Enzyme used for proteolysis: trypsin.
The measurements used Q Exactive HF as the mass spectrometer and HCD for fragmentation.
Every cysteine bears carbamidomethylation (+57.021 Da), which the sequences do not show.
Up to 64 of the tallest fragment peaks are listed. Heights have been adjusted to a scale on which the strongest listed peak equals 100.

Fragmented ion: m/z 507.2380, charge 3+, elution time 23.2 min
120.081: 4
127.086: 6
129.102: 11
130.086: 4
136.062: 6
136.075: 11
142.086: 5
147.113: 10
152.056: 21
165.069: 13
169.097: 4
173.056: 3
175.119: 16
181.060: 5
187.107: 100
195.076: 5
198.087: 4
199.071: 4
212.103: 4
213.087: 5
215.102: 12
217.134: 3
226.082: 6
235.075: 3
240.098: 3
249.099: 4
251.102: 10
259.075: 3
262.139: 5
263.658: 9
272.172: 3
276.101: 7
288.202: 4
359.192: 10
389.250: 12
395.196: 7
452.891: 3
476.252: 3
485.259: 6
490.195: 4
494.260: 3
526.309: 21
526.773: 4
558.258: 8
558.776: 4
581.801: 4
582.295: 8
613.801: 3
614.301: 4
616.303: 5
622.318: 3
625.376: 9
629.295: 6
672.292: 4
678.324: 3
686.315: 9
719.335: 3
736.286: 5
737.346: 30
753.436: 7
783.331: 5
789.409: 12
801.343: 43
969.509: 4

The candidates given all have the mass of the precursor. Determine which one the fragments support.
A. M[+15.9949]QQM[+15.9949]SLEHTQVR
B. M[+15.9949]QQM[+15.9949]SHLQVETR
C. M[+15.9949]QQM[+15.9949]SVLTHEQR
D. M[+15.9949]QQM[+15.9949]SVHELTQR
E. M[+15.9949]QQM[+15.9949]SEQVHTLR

Candidate E.

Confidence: confident
Explained peaks:
y_4	526.309
y_1	175.119
y_3	389.250
y_4^2	263.658
y_5	625.376
b_2	276.101
y_6	753.436
y_8^2	485.259
y_9-CH4SO^2	526.773
b_2-CH4SO	212.103
y_2	288.202
y_9^2	558.776
y_10-H2O^2+i	614.301
y_8	969.509
b_2-NH3	259.075
y_11-NH3^2	678.324
y_10-H2O^2	613.801
y_8-H2O^2	476.252